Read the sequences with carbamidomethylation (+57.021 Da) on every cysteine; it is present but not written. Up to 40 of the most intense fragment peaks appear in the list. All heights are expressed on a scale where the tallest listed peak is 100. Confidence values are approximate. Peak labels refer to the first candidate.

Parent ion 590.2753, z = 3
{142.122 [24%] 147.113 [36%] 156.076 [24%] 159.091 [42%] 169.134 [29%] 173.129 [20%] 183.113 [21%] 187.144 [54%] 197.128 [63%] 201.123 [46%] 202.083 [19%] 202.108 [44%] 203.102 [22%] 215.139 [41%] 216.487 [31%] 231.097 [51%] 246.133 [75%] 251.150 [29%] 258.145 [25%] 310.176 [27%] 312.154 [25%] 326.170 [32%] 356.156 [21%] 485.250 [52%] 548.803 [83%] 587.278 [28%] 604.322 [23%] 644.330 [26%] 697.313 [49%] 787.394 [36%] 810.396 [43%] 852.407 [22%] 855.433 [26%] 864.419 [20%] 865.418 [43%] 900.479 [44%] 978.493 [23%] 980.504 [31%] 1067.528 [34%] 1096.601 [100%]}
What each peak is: y1 +K = 147.113; y2 +Y = 310.176; b2 +HL = 251.150; b4 +YA = 485.250; y7-NH3 = 852.407; immonium W = 159.091
Suggested sequence: HLYAWNDGNQM[+15.9949]IYK
How sure: 90%
PTMs: oxidation on M11; Theoretical neutral mass: 1767.8039 Da; Share of listed intensity explained: 14%; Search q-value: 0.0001; Taxon: Bos taurus; Measured neutral mass: 1767.804 Da
Apparently also in the isolation window: LTEVTEPVLTVHSESK (3+, m/z 590.32): b2 = 215.139; y5 = 587.278; y7 = 787.394; y8 = 900.479; y10 = 1096.601

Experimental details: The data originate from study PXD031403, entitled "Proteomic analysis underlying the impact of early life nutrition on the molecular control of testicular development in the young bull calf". Source organism: Bos taurus. Sample conditions: material: testes parenchyma. Protein digestion was performed with trypsin. Instrument: Q Exactive; fragmentation: HCD.